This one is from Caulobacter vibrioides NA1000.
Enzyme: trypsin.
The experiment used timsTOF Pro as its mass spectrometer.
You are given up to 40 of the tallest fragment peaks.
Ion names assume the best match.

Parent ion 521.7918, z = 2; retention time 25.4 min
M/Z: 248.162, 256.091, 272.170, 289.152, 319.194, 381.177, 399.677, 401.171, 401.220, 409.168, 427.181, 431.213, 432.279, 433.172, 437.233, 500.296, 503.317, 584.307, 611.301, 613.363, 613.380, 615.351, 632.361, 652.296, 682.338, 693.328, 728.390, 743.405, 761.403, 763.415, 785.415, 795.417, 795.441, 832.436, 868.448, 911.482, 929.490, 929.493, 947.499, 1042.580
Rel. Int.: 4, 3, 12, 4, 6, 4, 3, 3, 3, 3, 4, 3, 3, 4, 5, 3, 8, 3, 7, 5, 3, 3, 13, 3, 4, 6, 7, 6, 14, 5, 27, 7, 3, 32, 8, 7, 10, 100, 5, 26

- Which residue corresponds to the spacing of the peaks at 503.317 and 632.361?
  Subtraction gives 129.044, which matches the residue mass of glutamate (E) (129.043).

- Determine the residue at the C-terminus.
  Lysine, symbol K.

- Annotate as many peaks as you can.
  {"248.162": "y2 +TK", "319.194": "y3 +A", "432.279": "y4 +L", "503.317": "y5 +A", "632.361": "y6 +E", "761.403": "y7 +Q[Deamidated]", "832.436": "y8 +A", "929.493": "y9 +P", "611.301": "b6", "795.417": "b8 +LA", "743.405": "y7-H2O", "911.482": "y9-H2O", "1042.580": "precursor", "427.181": "internal PAQ[Deamidated]E"}

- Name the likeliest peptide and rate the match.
  1) LPAQ[Deamidated]EALATK, probability 99%

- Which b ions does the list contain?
  b6 and b8.

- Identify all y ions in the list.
  y2, y3, y4, y5, y6, y7, y8 and y9.

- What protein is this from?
  Acetylornithine aminotransferase 1 (argD1, Q9AAL3), residues 70 to 79.

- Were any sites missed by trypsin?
  There are none.